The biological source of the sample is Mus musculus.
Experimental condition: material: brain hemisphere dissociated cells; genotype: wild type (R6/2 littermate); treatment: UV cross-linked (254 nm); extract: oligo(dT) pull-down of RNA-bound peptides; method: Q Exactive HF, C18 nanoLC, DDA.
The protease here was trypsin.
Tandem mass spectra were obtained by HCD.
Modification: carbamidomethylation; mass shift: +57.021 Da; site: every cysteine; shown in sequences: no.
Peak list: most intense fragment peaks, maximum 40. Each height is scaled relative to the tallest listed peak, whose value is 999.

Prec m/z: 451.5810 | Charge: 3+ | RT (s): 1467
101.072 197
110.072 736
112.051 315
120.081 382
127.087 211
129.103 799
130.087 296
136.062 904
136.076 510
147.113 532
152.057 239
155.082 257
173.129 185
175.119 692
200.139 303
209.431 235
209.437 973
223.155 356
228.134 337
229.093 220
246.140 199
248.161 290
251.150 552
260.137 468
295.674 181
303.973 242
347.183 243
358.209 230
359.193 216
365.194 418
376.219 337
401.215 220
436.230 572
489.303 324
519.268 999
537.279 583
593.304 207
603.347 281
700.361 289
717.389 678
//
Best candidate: HLNATVNNLQTK (confident)
Mods: none
Formula: C57H97N19O19
Calculated monoisotopic mass: 1351.7208 Da
Precursor error: +0.3 ppm
Cleavages seen: 10 of 11
Peak identities: b5-H2O at 519.268 | y1-H2O at 129.103 | Imm-H at 110.072 | y6 at 717.389 | b5 at 537.279 | b4 at 436.230 | b2 at 251.150 | y1 at 147.113 | b5-H2O++ at 260.137 | b3 at 365.194 | a2 at 223.155 | internal-LN at 228.134 | y3 at 376.219 | y4 at 489.303 | internal-LN-CO at 200.139 | y1-NH3 at 130.087 | y2 at 248.161 | y6-NH3 at 700.361 | y5 at 603.347 | b3-H2O at 347.183 | y3-H2O at 358.209 | internal-NN at 229.093 | Imm-Q at 101.072